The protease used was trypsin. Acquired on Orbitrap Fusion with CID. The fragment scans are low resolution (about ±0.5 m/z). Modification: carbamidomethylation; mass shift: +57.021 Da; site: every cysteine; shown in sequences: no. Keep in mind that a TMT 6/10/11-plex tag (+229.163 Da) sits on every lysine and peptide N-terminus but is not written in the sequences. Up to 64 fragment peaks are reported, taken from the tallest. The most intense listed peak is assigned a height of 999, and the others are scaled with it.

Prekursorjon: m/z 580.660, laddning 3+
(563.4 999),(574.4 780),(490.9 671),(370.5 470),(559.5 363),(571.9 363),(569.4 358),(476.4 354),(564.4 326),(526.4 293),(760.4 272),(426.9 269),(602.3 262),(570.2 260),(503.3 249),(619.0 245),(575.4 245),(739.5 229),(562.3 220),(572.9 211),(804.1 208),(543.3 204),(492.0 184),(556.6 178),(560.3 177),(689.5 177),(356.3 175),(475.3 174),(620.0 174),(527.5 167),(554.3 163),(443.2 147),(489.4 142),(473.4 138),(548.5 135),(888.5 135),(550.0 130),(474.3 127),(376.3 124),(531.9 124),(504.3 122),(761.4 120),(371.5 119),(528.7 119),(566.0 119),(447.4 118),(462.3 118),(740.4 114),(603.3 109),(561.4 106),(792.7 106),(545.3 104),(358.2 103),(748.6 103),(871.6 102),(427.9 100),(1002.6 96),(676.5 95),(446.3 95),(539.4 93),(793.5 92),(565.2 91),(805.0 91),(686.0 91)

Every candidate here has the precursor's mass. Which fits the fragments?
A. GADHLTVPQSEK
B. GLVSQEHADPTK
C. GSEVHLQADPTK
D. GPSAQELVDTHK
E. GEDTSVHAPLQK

Candidate C: GSEVHLQADPTK. For the b and y ions, the match counts are 6 for A, 6 for B, 14 for C, 1 for D and 4 for E.

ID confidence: secure
What each peak is:
356.3 b(2)-H2O
370.5 b(5)++
376.3 y(1)
426.9 b(6)++
475.3 a(3)
490.9 b(7)++
503.3 b(3)
526.4 b(8)++
574.4 y(3)
575.4 y(3) M+1
602.3 b(4)
603.3 b(4) M+1
689.5 y(4)
739.5 b(5)
740.4 b(5) M+1
760.4 y(5)
761.4 y(5) M+1
888.5 y(6)